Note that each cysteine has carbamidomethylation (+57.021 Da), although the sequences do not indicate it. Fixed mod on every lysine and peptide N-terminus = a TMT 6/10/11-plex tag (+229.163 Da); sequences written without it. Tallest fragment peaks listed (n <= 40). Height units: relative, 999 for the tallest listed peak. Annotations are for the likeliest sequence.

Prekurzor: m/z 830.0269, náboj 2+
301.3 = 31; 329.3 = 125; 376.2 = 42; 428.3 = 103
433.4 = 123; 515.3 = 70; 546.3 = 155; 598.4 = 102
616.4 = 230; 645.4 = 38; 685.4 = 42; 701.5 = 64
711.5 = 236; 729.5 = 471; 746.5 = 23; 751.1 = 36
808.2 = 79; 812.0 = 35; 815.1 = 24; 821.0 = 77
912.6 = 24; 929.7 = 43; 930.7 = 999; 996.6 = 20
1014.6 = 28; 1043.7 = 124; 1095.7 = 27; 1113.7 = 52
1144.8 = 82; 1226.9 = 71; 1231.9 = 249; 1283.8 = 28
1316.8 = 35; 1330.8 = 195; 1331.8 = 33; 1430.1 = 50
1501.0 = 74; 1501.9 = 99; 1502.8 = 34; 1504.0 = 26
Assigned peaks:
y1 +K: 376.2
y2 +G: 433.4
y3 +L: 546.3
y4 +V: 645.4
y5 +T: 746.5
y7 +PS: 930.7
y8 +L: 1043.7
y9 +T: 1144.8
y10 +S: 1231.9
y11 +V: 1330.8
b1 +V: 329.3
b2 +V: 428.3
b3 +S: 515.3
b4 +T: 616.4
b5 +L: 729.5
b8 +PST: 1014.6
b9 +V: 1113.7
b10 +L: 1226.9
b11 +G: 1283.8
y7-H2O: 912.6
b4-H2O: 598.4
b5-H2O: 711.5
b8-H2O: 996.6
b9-H2O: 1095.7
a1: 301.3
a5: 701.5
parent-H2O++: 821.0
y11 iso1: 1331.8
Best candidate: VVSTLPSTVLGK (prob. 0.99)
Modified residues: only the fixed ones
Theoretical neutral mass: 1658.0384 Da
Backbone bonds with an ion: 10 of 11
Source protein: Glucocorticoid modulatory element-binding protein 2 (GMEB2, Q9UKD1)
Measured neutral mass: 1658.039 Da

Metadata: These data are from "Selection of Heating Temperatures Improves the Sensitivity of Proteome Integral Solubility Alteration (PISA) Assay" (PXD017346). In terms of species, the sample is from Homo sapiens. Sample conditions: material: cell line lysate. The peptides come from proteins digested with trypsin. Measured on Orbitrap Fusion (CID). Fragments were measured at unit resolution, so match them within 0.5 m/z.